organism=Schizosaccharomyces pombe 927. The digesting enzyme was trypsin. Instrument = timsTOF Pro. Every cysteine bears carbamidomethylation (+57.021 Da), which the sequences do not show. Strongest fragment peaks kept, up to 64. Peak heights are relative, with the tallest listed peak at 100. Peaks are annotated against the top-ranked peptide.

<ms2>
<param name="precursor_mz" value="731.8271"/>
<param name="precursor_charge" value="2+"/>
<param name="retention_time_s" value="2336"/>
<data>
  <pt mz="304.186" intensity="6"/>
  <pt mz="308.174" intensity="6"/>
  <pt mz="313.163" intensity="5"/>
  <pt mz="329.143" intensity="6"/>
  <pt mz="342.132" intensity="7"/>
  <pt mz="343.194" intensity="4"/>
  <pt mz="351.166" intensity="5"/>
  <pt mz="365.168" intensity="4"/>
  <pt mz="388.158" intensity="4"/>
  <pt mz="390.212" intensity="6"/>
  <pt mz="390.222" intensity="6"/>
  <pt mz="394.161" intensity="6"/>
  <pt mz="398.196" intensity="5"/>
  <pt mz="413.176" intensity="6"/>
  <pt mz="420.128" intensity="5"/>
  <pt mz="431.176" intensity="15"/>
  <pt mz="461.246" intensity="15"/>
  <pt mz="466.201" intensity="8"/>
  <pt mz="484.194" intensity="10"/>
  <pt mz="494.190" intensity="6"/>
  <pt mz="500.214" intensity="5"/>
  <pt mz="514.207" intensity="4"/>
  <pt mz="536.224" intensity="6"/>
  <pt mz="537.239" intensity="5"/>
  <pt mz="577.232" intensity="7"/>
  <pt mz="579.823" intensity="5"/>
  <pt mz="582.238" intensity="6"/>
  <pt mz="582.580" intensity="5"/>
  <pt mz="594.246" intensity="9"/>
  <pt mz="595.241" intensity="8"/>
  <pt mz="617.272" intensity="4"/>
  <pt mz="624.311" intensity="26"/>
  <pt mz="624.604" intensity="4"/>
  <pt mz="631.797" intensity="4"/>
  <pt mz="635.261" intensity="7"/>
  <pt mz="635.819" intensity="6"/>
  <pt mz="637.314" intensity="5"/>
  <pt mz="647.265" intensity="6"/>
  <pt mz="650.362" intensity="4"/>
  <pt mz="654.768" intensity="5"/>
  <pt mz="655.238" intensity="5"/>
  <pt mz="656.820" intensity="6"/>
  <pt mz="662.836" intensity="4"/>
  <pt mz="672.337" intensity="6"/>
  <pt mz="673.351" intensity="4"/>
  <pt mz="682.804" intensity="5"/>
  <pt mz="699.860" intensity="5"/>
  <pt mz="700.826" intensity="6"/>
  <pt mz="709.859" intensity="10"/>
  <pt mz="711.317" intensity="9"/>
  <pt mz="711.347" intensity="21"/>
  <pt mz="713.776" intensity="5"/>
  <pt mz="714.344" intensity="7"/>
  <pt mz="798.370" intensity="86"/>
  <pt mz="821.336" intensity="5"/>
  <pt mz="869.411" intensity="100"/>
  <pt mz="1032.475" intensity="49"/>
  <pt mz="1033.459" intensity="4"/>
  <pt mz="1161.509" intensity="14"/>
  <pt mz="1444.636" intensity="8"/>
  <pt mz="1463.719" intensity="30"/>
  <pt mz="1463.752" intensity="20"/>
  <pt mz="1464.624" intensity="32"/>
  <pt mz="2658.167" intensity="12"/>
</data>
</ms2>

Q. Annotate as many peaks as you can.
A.
mz,ion
390.212,y3
394.161,int(TEY)
431.176,b4
461.246,y4
594.246,b5
624.311,y5
631.797,y11^2
647.265,b6-18
711.347,y6
798.370,y7
821.336,b8-18
869.411,y8
1032.475,y9
1161.509,y10

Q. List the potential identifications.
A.
  AETEYASSYANTR, probability 99%

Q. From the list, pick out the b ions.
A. b4 and b5.

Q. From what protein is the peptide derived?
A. Uncharacterized protein UNK4.17 (SPAC2E11.17, O14082), residues 90 to 102.